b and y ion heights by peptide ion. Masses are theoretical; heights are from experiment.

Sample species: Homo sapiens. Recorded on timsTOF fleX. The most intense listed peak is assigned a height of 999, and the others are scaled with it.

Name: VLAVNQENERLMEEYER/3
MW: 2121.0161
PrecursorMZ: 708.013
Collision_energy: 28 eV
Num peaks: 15
213.160 296 b2
284.197 461 b3
625.367 207 b6
633.844 77 b11++
684.814 627 y10++
725.310 431 y5
749.336 290 y11++
754.409 290 b7
813.365 851 y12++
856.351 213 y6
870.386 497 y13++
919.921 561 y14++
955.439 999 y15++
997.495 349 b9
1011.981 609 y16++

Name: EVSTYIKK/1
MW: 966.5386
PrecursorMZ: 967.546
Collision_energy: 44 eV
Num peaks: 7
388.292 507 y3
551.355 707 y4
580.261 938 b5
652.403 661 y5
693.345 999 b6
821.440 338 b7
838.503 553 y7

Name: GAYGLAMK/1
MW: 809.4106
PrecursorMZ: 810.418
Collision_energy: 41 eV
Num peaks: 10
278.153 425 y2
292.129 375 b3
349.151 999 b4
349.190 743 y3
462.235 743 b5
462.274 443 y4
519.296 306 y5
533.272 674 b6
664.312 350 b7
682.359 512 y6

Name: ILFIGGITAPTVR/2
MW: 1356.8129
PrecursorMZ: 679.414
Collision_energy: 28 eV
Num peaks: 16
227.175 356 b2
374.244 368 b3
472.288 350 y4
487.328 218 b4
543.325 448 y5
544.349 436 b5
601.371 597 b6
644.373 562 y6
714.455 281 b7
757.457 609 y7
814.478 454 y8
815.503 321 b8
871.500 999 y9
886.540 253 b9
984.584 339 y10
1131.652 235 y11

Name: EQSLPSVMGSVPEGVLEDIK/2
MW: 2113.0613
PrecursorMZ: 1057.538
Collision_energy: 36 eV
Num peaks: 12
458.225 999 b4
617.350 876 y5
741.378 999 b7
773.440 138 y7
872.418 323 b8
999.536 968 y9
1016.472 415 b10
1115.540 446 b11
1242.658 615 y12
1373.698 507 y13
1472.766 138 y14
1656.851 138 y16

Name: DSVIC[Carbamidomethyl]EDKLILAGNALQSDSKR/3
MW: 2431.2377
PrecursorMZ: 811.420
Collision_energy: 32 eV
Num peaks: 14
415.219 964 b4
417.227 884 y7++
505.273 436 y4
592.305 666 y5
679.355 827 b12++
720.363 678 y6
800.406 827 b15++
819.319 700 b7
864.984 678 y16++
929.505 735 y17++
964.493 838 b18++
1009.520 632 y18++
1066.062 999 y19++
1146.586 310 y11

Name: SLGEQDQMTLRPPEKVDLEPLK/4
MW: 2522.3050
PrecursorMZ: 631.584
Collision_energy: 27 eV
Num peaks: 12
258.145 443 b3
357.250 539 y3
387.187 938 b4
599.376 521 y5
632.861 999 y11++
710.912 756 y12++
714.403 547 y6
767.454 791 y13++
817.977 556 y14++
883.498 339 y15++
1005.040 495 y17++
1167.662 330 y10

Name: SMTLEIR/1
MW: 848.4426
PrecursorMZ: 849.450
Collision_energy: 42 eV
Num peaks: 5
288.203 582 y2
320.127 425 b3
417.246 999 y3
562.254 393 b5
675.338 582 b6

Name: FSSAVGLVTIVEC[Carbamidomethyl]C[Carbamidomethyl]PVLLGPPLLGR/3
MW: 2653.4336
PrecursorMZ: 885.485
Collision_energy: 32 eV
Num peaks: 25
345.224 363 y3
458.309 328 y4
492.245 475 b5
549.267 412 b6
555.361 363 y5
566.366 650 y11++
646.381 573 y12++
652.414 545 y6
662.351 510 b7
709.436 999 y7
761.419 461 b8
790.918 482 y14++
822.520 573 y8
840.452 412 y15++
862.467 363 b9
896.994 566 y16++
935.604 252 y9
975.551 286 b10
997.052 419 y18++
1053.594 307 y19++
1074.619 70 b11
1082.105 63 y20++
1131.725 321 y11
1451.786 293 y13
1523.723 161 b14

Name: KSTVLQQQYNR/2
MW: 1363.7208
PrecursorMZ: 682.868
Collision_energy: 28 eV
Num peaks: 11
317.182 219 b3
529.334 999 b5
580.284 489 y4
657.393 94 b6
708.342 697 y5
785.452 395 b7
836.401 416 y6
949.485 978 y7
1048.553 94 y8
1149.601 500 y9
1236.633 208 y10

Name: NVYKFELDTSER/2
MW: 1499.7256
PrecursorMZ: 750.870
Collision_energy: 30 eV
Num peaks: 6
720.352 999 y6
849.395 701 y7
894.472 403 b7
996.463 115 y8
1009.499 980 b8
1287.622 250 y10

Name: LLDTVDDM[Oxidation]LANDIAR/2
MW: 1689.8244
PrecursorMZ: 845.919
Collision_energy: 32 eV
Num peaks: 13
443.250 611 b4
542.318 910 b5
588.310 289 y5
657.345 777 b6
659.347 999 y6
772.372 755 b7
772.431 255 y7
919.408 477 b8
919.467 389 y8
1034.494 755 y9
1103.529 810 b10
1149.521 322 y10
1248.589 621 y11

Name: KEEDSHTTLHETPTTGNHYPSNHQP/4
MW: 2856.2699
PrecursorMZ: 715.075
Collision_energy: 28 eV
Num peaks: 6
679.316 96 y6
827.353 999 b7
842.379 691 y7
939.927 808 b17++
1041.485 202 b9
1239.052 670 b22++